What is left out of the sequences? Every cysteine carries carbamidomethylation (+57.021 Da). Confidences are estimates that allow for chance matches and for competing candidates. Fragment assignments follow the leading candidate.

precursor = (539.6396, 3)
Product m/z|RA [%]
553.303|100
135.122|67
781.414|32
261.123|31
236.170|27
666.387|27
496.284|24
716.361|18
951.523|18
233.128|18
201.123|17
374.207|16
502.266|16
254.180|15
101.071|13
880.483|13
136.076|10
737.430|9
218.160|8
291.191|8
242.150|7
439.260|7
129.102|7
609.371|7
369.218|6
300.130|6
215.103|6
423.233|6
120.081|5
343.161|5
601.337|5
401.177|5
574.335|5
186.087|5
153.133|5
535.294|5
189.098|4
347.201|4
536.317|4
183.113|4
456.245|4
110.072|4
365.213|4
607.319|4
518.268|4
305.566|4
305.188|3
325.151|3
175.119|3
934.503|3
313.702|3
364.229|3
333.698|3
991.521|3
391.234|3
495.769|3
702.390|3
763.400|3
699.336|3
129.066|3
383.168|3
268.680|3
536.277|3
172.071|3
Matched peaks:
101.071  imm(Q)
135.122  y1-H2O
136.076  imm(Y)
153.133  y1
172.071  int(GGG)
186.087  int(GQ)
215.103  int(VD)
218.160  b2-H2O
233.128  int(PY-CO)
236.170  b2
242.150  int(IQ)
254.180  y2
261.123  int(PY)
300.130  int(GGGQ)
305.188  b5++
333.698  y7++
343.161  int(QVD)
364.229  y3-H2O
365.213  y3-NH3
369.218  b6++
374.207  int(PYI)
439.260  y4
456.245  int(IQVD)
495.769  y10-H2O++
496.284  b4
502.266  int(PYIQ)
535.294  y6-H2O
536.277  y6-NH3
553.303  y6
601.337  int(PYIQV)
609.371  b5
666.387  y7
716.361  int(PYIQVD)
737.430  b6
763.400  y8-H2O
781.414  y8
880.483  y9
934.503  b8-NH3
951.523  b8
991.521  y10-NH3
Plausible peptides:
  TK(+6.02)PYIQVDIGGGQTK(+6.02) - 99%
Modifications: a heavy SILAC label on K2 and a heavy SILAC label on K15 | Elemental formula: C59[13C]12H117N19O23 | Monoisotopic mass: 1615.8972 Da | Share of listed intensity explained: 84% | Backbone bonds with an ion: 10 of 14 | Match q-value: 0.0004 | Source protein: Endoplasmic reticulum chaperone BiP (Hspa5, P20029) | Location: 125-139 | Species: Mus musculus | Measured neutral mass: 1615.897 Da | Order not shown by the fragments: T1-K2, P3-Y4, G12-Q13

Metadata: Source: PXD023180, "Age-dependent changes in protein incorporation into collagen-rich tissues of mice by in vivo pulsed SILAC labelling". The specimen is from Mus musculus. Recorded for this sample: treatment: pulsed SILAC heavy lysine diet. The protease used was trypsin. The technique used to fragment the peptides was HCD.